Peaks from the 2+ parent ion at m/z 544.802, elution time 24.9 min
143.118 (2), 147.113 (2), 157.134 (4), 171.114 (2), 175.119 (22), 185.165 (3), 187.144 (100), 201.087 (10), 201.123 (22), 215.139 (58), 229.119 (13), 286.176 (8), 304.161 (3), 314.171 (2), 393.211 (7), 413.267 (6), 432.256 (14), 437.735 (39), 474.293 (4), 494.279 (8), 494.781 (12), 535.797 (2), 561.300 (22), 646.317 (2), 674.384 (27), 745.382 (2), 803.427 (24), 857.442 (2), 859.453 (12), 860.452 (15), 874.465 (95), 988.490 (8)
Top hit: TLAQ[+0.9840]LEKER
Est. probability: 0.99
PTMs: deamidation on Q4
Formula: C46H81N13O17
Theoretical neutral mass: 1087.5873 Da
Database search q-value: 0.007
Marked peaks:
| m/z | ion |
|---|---|
| 175.12 | y1 |
| 304.16 | y2 |
| 432.26 | y3 |
| 561.30 | y4 |
| 674.38 | y5 |
| 803.43 | y6 |
| 874.47 | y7 |
| 437.74 | y7^2+ |
| 494.28 | y8^2+ |
| 215.14 | b2 |
| 286.18 | b3 |
| 393.21 | y6-H2O^2+ |
| 857.44 | y7-NH3 |
| 187.14 | a2 |
| 535.80 | precursor-H2O^2+ |
| 201.09 | internal-AQ[+0.9840] |
| 314.17 | internal-LAQ[+0.9840] |

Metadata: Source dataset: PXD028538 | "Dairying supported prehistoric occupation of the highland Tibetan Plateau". Sample details: extract: SP3 protein extraction, tryptic peptides. Proteins were digested with trypsin. Instrument = Q Exactive.